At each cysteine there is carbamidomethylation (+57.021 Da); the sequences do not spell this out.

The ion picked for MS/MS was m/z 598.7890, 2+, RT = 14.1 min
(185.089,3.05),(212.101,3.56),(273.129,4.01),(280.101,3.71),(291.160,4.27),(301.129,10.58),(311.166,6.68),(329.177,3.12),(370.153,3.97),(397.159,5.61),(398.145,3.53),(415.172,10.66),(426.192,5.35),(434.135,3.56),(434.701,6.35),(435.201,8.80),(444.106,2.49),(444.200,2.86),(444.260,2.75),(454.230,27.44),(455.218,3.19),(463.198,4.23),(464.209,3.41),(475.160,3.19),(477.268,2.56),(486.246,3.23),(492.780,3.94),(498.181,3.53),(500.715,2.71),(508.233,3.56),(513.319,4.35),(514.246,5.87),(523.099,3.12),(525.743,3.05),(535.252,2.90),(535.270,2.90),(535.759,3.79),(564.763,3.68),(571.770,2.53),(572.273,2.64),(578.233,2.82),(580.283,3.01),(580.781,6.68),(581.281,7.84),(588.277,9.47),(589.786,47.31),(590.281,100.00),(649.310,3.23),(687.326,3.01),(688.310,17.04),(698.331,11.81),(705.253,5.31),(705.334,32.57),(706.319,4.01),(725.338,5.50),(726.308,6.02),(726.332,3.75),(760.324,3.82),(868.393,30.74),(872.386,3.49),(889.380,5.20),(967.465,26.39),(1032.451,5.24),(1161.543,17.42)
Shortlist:
  QTVYNHYGSK, probability 99%
Mods: none
Molecular formula: C53H77N15O17
Monoisotopic mass: 1195.5622 Da
Precursor mass error: +1.1 ppm
Explained intensity: 66%
Cleavages seen: 5 of 9
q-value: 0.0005
Protein: TetR-family transcriptional regulator (CCNA_03832, A0A0H3CE71)
Observed mass: 1195.563 Da
Ion assignments: b(2)-H2O = 212.101, internal HY = 301.129, b(3)-H2O = 311.166, b(3) = 329.177, internal YNH = 415.172, y(7)-NH3²⁺ = 426.192, y(7)²⁺ = 434.701, y(4) = 454.230, b(9)²⁺ = 525.743, internal YNHY = 578.233, b(5)-H2O = 588.277, prec-H2O²⁺ = 589.786, prec-NH3²⁺ = 590.281, y(6)-H2O = 687.326, y(6)-NH3 = 688.310, y(6) = 705.334, b(6)-H2O = 725.338, b(6)-NH3 = 726.332, y(7) = 868.393, b(7)-NH3 = 889.380, y(8) = 967.465, b(9)-H2O = 1032.451

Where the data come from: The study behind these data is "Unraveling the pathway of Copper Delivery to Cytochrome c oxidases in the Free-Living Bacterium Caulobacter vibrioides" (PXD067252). The sample derives from Caulobacter vibrioides NA1000. The sample: strain: NA1000; material: whole cells. The proteins were cleaved with trypsin. The peptides were measured on timsTOF Pro.